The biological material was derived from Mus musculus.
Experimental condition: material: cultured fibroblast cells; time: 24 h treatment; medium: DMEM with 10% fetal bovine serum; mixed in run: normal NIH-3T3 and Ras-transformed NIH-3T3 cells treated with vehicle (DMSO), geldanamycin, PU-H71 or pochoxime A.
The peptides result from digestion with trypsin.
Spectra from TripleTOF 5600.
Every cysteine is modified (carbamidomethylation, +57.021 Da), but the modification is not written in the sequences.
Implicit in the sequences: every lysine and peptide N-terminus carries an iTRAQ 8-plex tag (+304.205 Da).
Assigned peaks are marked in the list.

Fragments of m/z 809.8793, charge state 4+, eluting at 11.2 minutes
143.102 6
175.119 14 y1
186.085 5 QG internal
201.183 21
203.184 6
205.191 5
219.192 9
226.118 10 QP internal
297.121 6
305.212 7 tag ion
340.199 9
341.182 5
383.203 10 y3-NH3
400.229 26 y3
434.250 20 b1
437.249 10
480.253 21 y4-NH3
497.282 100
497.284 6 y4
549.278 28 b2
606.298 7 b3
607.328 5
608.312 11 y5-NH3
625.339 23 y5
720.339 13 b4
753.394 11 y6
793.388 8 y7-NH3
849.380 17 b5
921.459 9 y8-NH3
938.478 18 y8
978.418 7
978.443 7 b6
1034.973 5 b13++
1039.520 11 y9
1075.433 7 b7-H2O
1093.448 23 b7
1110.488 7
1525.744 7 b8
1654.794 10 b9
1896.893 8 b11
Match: EDGNEEDKENQGDETQGQQPPQR
Confidence in the match: 99%
Modifications: only the fixed ones; Calculated monoisotopic mass: 3235.5075 Da; Matched intensity: 63%; Backbone bonds with an ion: 18 of 22; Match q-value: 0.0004; Protein match: Y-box-binding protein 1 (Ybx1, P62960); Protein positions: 255-277; Protein's organism: Mus musculus; Observed mass: 3235.488 Da; Residues whose order the peaks leave open: N10-Q11, G12-D13, Q16-G17, P21-Q22